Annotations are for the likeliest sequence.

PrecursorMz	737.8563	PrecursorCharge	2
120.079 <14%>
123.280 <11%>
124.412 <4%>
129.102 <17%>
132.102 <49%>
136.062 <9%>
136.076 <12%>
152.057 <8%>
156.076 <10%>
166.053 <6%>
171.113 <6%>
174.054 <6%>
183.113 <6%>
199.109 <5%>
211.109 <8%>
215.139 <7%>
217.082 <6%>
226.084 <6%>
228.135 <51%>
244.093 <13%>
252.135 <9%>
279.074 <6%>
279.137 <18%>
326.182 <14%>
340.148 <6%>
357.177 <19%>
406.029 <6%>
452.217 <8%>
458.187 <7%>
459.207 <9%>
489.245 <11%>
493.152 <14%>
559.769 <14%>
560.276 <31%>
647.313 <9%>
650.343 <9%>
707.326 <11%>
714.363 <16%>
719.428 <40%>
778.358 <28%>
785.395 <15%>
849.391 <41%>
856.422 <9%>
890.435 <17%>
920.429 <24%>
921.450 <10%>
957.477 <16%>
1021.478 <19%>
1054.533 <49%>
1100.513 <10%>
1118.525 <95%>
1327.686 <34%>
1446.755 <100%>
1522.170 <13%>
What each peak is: Imm-Y = 136.076; y1 = 156.076; internal GL = 171.113; internal PT = 199.109; b2-NH3 = 211.109; internal NE-H2O = 226.084; b2 = 228.135; internal NE = 244.093; y3 = 326.182; b3-NH3 = 340.148; b3 = 357.177; y4 = 489.245; y11++ = 559.769; y7 = 778.358; y8-CH4SO = 785.395; y8 = 849.391; y9 = 920.429; y10-CH4SO = 957.477; y10 = 1021.478; y11-CH4SO = 1054.533; y11-H2O = 1100.513; y11 = 1118.525
Top hit: INEPTAAAM(ox)AYGLH [confident]
Chemical formula: C64H99N17O21S | Theoretical neutral mass: 1473.6922 Da | Bond coverage: 9 of 13 | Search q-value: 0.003 | Protein match: Heat shock 70 kDa protein 13 (HSPA13, P48723) | Protein's organism: Homo sapiens | Measured neutral mass: 1473.698 Da | Order not fixed by the main ion series: I1-N2, A8-A10, G12-L13

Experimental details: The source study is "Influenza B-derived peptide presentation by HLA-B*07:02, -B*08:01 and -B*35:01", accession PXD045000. The sample material stems from Homo sapiens. Keep in mind that nobody digested this sample with a protease before measuring it. Recorded on Q Exactive.